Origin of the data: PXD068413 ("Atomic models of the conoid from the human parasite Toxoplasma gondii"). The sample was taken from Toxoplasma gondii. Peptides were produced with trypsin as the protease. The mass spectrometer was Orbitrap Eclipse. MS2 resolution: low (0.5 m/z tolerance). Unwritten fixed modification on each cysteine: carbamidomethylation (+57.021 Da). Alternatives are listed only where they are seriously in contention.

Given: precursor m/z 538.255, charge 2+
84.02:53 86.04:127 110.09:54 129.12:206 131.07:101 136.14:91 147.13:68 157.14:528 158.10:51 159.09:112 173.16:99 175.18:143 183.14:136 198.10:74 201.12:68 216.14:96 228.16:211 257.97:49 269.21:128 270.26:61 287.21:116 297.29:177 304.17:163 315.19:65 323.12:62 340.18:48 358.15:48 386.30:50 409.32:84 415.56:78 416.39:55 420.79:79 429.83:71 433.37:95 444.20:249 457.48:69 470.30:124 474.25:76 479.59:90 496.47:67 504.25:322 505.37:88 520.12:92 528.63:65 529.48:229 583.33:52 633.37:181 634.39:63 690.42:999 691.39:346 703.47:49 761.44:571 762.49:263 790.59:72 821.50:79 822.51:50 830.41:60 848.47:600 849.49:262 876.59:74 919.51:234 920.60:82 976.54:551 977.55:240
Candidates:
#1 VGASAGEAEER | high
Mods: none; Theoretical neutral mass: 1074.4942 Da; Matched intensity: 69%; Bond coverage: 10 of 10; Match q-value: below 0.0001; From protein: NADPH--hemoprotein reductase (TGRH88_058030, A0A7J6JSU4); Position in protein: 52-62; Taxon: Toxoplasma gondii; Precursor neutral mass: 1074.495 Da; Residues the ladder does not order: none
Labelled peaks: 129.12 [a2], 157.14 [b2], 175.18 [y1], 228.16 [b3], 287.21 [a4 or y2-NH3], 297.29 [b4-H2O], 304.17 [y2], 315.19 [b4], 386.30 [b5], 433.37 [y3], 504.25 [y4], 505.37 [y4 M+1], 529.48 [precursor-H2O^2+], 633.37 [y5], 634.39 [y5 M+1], 690.42 [y6], 691.39 [y6 M+1], 761.44 [y7], 762.49 [y7 M+1], 830.41 [y8-H2O], 848.47 [y8], 849.49 [y8 M+1], 919.51 [y9], 920.60 [y9 M+1], 976.54 [y10], 977.55 [y10 M+1]